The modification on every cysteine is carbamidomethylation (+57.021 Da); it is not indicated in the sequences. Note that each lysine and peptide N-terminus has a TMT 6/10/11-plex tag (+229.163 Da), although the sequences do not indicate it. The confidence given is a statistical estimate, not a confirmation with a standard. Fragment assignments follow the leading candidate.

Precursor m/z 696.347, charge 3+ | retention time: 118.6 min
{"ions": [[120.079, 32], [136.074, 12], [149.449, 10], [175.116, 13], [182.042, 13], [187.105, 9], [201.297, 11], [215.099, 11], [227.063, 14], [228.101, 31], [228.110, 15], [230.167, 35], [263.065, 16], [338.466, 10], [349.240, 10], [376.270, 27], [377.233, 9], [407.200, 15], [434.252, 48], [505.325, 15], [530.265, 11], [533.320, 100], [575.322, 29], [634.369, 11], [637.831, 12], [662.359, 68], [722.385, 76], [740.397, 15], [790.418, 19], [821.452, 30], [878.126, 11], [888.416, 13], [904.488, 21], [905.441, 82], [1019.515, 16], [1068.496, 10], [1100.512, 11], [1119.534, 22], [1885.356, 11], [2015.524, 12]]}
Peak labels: {"y_1+": 175.116, "y_5+": 575.322, "y_6+": 722.385, "y_7+": 821.452, "b_1+": 377.233, "b_2+": 434.252, "b_3+": 533.320, "b_4+": 662.359, "b_5+": 790.418, "b_6+": 905.441, "b_8+": 1119.534, "y_8-CH4SO+": 904.488, "y_9-CH4SO+": 1019.515, "b_6-NH3+": 888.416, "a_1+": 349.240, "a_3+": 505.325, "a_4+": 634.369, "internal DV-CO": 187.105, "internal DV": 215.099, "internal DM(+15.99)": 263.065, "imm. F": 120.079, "whole tag": 230.167}
Best hit: FGVEQDVDM(+15.99)VFAS(-18.01)FIR
Probability: 0.85
Close rivals: nothing close
Modifications: oxidation on M9 and dehydration on S13
Theoretical neutral mass: 2086.0397 Da
Explained intensity: 73%
Bond coverage: 11 of 15
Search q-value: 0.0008
Protein's organism: Mus musculus
Measured neutral mass: 2086.019 Da

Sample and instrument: Taxon: Mus musculus. Sample details: run type: fraction series; material: striatum; mixed conditions: vehicle + L-dopa and sitagliptin + L-dopa; fraction: fraction 09. The digestion used trypsin. The instrument in this experiment was Orbitrap Exploris 240; ions were fragmented by HCD.